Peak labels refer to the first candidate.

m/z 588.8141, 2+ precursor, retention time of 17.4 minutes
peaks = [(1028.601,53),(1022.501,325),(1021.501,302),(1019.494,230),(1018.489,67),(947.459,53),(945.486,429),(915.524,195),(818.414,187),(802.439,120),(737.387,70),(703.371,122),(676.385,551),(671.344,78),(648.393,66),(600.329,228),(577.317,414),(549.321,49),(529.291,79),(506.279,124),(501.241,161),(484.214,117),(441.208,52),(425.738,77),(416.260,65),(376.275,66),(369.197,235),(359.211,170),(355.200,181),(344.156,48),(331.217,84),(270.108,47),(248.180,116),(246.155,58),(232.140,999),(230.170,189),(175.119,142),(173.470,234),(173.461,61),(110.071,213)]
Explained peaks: y1 +R (175.12), y2 +G (232.14), y5 +PGD (501.24), y7 +AV (671.34), y8 +F (818.41), b1 +[TMT6plex]-E (359.21), b2 +F (506.28), b3 +A (577.32), b4 +V (676.39), b7 +PGD (945.49), y5-NH3 (484.21), a1 (331.22), a3 (549.32), a4 (648.39), internal PGD (270.11), cleaved tag (230.17)
Ranking:
#1 [TMT6plex]-EFAVPGDGR: near certain, 99%
Molecular formula: C49[13C]4H82N13[15N]O16; Calculated mass: 1175.6138 Da; Bond coverage: 6 of 8; Residues whose order the peaks leave open: P5-D7

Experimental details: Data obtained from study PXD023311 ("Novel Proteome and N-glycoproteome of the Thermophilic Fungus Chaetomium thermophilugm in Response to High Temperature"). The origin of the sample is Thermochaetoides thermophila. The sample: strain: CGMCC 3.17990; material: mycelium; medium: CCM medium; time: 3 days growth; temperature: 30, 50 and 55 °C mixed in one TMT set; fraction: 10. Cleaved with trypsin. Setup: Q Exactive Plus, HCD.